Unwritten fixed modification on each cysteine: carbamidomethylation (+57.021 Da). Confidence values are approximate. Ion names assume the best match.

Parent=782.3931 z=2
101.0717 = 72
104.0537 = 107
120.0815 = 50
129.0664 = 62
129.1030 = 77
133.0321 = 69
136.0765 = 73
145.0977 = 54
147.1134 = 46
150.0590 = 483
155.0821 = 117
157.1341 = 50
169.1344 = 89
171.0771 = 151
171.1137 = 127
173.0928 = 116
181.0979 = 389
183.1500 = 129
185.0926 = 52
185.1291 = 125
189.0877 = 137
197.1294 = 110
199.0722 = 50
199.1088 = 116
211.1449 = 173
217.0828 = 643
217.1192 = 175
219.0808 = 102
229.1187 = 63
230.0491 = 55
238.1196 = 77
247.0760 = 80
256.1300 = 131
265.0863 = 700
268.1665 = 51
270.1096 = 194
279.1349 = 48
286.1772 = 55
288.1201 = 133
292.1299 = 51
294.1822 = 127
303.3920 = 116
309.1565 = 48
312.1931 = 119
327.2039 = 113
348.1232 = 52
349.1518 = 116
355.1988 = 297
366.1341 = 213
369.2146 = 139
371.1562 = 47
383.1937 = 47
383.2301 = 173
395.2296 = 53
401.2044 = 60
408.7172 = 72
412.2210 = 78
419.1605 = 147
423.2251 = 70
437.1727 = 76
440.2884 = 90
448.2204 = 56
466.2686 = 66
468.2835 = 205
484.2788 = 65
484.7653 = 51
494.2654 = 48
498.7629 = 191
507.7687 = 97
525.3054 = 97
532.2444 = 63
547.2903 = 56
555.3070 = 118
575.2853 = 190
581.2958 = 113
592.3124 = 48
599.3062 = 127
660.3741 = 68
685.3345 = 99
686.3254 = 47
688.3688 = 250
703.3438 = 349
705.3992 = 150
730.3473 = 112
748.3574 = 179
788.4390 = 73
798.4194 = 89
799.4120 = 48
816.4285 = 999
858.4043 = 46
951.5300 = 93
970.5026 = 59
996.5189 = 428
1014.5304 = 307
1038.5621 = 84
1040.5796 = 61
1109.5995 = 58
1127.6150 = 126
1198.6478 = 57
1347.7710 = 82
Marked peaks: y1 +M = 150.0590, y2 +D = 265.0863, y3 +T = 366.1341, y4 +A = 437.1727, y7 +PTL = 748.3574, b2 +IP = 211.1449, b4 +SA = 369.2146, b5 +V = 468.2835, b6 +G = 525.3054, b7 +Y = 688.3688, b8 +Q = 816.4285, b10 +PT = 1014.5304, b11 +L = 1127.6150, b12 +A = 1198.6478, y2-H2O = 247.0760, y3-H2O = 348.1232, y4-H2O = 419.1605, y5-H2O = 532.2444, y7-H2O = 730.3473, y8-H2O = 858.4043, b8-H2O = 798.4194, b10-H2O = 996.5189, b11-H2O = 1109.5995, a2 = 183.1500, a5 = 440.2884, a7 = 660.3741, a8 = 788.4390, int. AT-CO = 145.0977, int. AT-H2O = 155.0821, int. LA-CO = 157.1341, int. AV = 171.1137, int. AT = 173.0928, int. PT-H2O = 181.0979, int. PS = 185.0926, int. LA = 185.1291, int. TD-CO = 189.0877, int. TD-H2O = 199.0722, int. PT = 199.1088, int. TD = 217.0828, int. PSA-H2O = 238.1196, int. PSA = 256.1300, int. TLA-H2O = 268.1665, int. ATD-H2O = 270.1096, int. TLA = 286.1772, int. ATD = 288.1201, int. YQ = 292.1299, int. PTL-H2O = 294.1822, int. PTL = 312.1931, int. GYQ = 349.1518, int. PSAV = 355.1988, int. PTLA = 383.2301, int. LATD = 401.2044, int. PSAVG = 412.2210, int. VGYQ = 448.2204, int. PTLAT = 484.2788, int. PSAVGY = 575.2853, int. PTLATD = 599.3062, imm Q = 101.0717, imm M = 104.0537, imm Y = 136.0765
Call: IPSAVGYQPTLATDM, probability 99%
Mods: none
Molecular formula: C69H110N16O23S
Precursor mass error: +4.2 ppm
Intensity explained: 73%
Neutral mass: 1562.772 Da
Termini: one end was not made by the enzyme
Order not shown by the fragments: I1-P2, S3-A4, P9-T10

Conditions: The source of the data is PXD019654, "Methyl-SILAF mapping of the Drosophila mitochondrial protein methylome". Taxonomy: Drosophila melanogaster. enzyme=trypsin. MS/MS fragmentation: HCD.